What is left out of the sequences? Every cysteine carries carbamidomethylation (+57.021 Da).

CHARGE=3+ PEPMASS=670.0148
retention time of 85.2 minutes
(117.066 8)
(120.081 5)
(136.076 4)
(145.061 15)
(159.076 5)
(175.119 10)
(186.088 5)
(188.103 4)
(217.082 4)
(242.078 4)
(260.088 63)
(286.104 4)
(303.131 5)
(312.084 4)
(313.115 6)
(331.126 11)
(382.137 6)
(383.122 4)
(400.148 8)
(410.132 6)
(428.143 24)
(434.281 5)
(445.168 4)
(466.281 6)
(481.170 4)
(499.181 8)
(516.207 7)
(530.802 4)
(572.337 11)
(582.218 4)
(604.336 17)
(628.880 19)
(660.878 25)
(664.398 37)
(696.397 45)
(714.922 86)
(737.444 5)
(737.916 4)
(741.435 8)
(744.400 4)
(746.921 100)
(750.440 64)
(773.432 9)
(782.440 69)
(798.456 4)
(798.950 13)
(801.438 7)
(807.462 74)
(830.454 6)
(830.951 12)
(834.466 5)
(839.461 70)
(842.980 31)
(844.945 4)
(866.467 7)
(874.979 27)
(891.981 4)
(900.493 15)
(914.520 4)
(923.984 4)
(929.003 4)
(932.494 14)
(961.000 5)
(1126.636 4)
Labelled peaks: 175.119 y(1) +R; 466.281 y(8) 2+; 530.802 y(9) 2+ +E; 604.336 y(10) 2+ +F; 660.878 y(11) 2+ +L; 696.397 y(12) 2+ +A; 746.921 y(13) 2+ +T; 782.440 y(14) 2+ +A; 839.461 y(15) 2+ +N; 874.979 y(16) 2+ +A; 932.494 y(17) 2+ +D; 961.000 y(18) 2+ +G; 145.061 b(2) +SG; 260.088 b(3) +D; 331.126 b(4) +A; 445.168 b(5) +N; 516.207 b(6) +A; 801.438 y(7)-NH3; 914.520 y(8)-NH3; 434.281 y(8)-CH4SO 2+; 572.337 y(10)-CH4SO 2+; 628.880 y(11)-CH4SO 2+; 664.398 y(12)-CH4SO 2+; 714.922 y(13)-CH4SO 2+; 737.916 y(13)-H2O 2+; 750.440 y(14)-CH4SO 2+; 773.432 y(14)-H2O 2+; 807.462 y(15)-CH4SO 2+; 830.454 y(15)-H2O 2+; 830.951 y(15)-NH3 2+; 842.980 y(16)-CH4SO 2+; 866.467 y(16)-NH3 2+; 900.493 y(17)-CH4SO 2+; 923.984 y(17)-NH3 2+; 929.003 y(18)-CH4SO 2+; 242.078 b(3)-H2O; 313.115 b(4)-H2O; 428.143 b(5)-NH3; 499.181 b(6)-NH3; 117.066 a(2); 303.131 a(4); 186.088 AN internal; 120.081 imm F
Interpretation: SGDANATALFELGAVM[Oxidation]LRR
Chance of being right: 0.99
Other candidates: none close
Theoretical neutral mass: 2007.0208 Da
Precursor error: +0.9 ppm
Matched intensity: 90%
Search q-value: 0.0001
Protein: Tetratricopeptide repeat domain-containing protein pyg7 (KIW84_065046, A0A9D5A6Y0)
Position in protein: 184-202
Species: Pisum sativum
Measured neutral mass: 2007.023 Da
Order not shown by the fragments: L12-R18

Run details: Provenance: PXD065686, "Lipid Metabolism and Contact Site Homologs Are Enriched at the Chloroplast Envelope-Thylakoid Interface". Organism(s): Lathyrus oleraceus. Digestion enzyme: trypsin. Measured on Orbitrap Eclipse.